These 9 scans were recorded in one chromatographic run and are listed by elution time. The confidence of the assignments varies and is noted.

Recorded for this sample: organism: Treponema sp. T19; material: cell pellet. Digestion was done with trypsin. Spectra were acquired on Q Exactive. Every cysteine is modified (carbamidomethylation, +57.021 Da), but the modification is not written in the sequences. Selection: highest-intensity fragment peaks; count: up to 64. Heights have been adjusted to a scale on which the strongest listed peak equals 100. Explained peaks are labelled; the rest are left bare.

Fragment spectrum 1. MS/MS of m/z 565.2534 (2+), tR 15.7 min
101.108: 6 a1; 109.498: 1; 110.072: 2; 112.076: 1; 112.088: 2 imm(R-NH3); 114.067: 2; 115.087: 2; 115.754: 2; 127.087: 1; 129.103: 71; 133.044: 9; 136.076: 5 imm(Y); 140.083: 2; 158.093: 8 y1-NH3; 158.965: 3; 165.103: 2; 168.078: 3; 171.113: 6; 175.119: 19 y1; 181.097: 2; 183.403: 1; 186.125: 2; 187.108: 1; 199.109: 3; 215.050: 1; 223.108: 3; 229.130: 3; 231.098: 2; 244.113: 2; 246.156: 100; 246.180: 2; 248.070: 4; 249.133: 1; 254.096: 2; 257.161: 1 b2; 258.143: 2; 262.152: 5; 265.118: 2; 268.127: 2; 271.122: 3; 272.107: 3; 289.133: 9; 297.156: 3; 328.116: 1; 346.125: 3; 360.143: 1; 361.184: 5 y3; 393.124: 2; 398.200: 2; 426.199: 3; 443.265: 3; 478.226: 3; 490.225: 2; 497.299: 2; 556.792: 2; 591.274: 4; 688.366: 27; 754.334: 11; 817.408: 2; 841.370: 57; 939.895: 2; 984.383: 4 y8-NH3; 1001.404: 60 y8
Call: KQM(+15.99)SDYADR (35%)

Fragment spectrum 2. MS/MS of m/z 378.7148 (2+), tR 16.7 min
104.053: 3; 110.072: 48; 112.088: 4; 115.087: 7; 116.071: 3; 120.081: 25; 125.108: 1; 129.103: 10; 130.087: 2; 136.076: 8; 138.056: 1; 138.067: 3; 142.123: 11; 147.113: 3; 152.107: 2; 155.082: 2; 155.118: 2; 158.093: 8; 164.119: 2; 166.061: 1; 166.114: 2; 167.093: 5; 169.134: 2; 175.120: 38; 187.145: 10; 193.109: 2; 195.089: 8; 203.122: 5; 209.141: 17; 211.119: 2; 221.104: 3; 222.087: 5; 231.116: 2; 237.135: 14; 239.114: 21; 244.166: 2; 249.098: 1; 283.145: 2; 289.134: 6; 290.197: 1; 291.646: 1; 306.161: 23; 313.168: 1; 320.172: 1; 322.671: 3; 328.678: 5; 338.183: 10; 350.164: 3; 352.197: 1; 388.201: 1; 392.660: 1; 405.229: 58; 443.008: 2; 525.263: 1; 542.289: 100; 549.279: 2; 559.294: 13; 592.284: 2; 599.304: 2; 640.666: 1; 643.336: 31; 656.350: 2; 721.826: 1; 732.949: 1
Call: none found

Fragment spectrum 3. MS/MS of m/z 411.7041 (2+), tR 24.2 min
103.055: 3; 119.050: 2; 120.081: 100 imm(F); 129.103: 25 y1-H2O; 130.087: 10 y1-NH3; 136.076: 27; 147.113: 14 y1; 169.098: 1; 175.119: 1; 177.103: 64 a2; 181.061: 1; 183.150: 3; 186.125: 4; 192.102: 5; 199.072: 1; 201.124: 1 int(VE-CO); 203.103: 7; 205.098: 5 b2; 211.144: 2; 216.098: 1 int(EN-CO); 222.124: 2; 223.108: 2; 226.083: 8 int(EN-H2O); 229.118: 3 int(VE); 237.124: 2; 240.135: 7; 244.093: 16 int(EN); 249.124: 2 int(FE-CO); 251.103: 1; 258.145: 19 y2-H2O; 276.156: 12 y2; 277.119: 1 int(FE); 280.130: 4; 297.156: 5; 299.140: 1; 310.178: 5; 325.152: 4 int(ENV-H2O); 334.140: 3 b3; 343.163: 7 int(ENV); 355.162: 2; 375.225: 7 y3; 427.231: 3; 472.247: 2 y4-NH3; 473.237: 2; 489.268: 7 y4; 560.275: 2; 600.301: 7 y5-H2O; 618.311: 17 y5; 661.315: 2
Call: GFENVEK (90%)
Modified residues: none
Matched intensity: 77%

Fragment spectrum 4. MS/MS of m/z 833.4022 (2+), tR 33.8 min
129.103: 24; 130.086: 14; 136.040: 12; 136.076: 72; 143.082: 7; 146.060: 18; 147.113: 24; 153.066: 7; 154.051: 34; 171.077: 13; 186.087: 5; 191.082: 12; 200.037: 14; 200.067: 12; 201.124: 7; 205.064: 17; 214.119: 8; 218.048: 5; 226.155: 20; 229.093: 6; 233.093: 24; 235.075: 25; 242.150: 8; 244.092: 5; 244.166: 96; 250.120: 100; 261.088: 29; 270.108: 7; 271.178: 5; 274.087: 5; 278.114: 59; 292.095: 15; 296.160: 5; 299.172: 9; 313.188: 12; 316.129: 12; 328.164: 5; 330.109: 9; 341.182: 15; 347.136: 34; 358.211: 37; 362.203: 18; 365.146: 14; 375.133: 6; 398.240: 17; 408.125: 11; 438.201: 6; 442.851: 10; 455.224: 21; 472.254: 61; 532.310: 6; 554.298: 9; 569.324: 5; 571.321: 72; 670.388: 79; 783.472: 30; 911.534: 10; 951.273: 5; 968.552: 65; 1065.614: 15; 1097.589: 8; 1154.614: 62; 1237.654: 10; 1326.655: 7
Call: no reliable match

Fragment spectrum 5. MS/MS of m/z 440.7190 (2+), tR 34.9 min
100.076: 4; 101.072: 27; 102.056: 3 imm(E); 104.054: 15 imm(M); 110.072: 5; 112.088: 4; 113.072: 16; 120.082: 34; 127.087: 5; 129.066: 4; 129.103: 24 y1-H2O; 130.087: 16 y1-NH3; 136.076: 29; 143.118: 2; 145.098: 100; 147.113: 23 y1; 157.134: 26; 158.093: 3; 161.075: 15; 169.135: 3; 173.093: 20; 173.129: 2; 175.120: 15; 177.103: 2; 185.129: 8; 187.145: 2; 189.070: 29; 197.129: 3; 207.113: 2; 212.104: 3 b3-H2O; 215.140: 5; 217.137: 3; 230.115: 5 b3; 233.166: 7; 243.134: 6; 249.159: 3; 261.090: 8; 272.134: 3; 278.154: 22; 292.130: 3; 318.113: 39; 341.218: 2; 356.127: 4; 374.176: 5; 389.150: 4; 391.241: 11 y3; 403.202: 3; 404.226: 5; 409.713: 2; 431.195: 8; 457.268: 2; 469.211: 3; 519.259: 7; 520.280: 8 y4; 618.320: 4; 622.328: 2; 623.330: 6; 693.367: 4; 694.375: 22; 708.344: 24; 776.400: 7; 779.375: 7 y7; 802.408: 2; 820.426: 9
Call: TGAMEMIK (45%) / TAGMEMIK (25%)
The order of two neighbouring residues is in doubt.

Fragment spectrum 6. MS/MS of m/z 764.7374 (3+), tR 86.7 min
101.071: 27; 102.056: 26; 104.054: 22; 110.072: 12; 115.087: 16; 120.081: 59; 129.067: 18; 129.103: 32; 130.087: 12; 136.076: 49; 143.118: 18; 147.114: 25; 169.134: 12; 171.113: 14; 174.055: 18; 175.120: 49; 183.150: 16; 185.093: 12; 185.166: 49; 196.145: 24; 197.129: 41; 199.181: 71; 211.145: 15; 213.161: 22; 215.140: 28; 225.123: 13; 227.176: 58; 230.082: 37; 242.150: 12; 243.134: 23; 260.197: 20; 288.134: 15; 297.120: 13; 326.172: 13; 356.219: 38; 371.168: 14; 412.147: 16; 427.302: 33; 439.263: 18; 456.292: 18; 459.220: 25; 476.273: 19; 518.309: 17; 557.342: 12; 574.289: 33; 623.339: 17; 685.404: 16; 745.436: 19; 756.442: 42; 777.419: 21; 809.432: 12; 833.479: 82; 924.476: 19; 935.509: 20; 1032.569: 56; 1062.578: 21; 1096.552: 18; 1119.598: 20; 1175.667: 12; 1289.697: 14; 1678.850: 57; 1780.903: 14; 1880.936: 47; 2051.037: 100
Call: unassigned

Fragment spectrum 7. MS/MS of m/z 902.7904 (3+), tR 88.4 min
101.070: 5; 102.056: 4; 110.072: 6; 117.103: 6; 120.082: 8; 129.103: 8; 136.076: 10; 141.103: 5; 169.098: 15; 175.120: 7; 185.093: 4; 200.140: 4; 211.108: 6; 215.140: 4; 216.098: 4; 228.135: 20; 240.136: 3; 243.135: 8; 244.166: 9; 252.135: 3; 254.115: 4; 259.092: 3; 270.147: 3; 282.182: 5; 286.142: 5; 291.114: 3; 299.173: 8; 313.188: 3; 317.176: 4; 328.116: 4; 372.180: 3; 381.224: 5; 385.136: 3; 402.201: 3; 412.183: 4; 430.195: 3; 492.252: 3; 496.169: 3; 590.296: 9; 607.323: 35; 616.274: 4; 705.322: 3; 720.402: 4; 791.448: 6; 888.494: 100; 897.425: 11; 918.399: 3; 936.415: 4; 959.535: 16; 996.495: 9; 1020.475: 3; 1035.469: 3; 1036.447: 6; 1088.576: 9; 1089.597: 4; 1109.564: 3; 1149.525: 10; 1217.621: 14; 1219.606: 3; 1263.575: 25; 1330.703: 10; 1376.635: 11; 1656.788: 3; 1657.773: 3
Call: not identified

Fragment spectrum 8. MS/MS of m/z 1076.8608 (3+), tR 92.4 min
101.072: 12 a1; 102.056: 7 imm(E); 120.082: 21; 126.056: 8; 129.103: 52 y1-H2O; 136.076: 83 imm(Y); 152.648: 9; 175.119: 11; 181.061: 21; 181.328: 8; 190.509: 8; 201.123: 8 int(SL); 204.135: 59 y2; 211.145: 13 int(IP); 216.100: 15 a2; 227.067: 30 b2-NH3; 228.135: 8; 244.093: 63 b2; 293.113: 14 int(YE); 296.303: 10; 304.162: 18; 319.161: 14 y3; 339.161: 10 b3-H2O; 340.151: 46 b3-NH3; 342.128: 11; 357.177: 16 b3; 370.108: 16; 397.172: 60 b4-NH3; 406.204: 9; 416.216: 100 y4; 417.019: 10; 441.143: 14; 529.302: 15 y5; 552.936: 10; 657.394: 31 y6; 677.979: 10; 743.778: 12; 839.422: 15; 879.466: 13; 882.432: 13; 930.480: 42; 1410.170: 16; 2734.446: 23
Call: QDLGADSLDTYELVYAIEEEM(+15.99)GIKIPDGK (90%)
Modified residues: oxidation on M21
Matched intensity: 66%

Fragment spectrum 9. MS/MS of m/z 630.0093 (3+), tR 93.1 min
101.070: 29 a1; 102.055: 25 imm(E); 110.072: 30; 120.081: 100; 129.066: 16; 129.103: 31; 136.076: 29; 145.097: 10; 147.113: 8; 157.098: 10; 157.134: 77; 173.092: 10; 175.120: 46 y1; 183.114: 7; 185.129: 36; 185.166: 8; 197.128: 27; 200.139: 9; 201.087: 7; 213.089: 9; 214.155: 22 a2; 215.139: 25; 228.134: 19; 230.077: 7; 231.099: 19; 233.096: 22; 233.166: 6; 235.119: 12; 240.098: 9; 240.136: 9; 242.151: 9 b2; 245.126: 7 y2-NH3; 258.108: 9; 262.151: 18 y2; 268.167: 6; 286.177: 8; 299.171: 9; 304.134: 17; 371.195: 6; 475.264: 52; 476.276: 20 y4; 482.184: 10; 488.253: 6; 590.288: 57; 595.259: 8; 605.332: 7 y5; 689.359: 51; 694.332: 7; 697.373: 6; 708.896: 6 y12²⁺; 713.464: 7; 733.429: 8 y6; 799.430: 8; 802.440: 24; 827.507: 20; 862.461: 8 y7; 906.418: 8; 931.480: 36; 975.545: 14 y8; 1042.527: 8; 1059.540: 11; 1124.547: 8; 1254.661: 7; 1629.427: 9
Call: QLTEALEQLEKEITSR (98%)
Modified residues: none
Matched intensity: 19%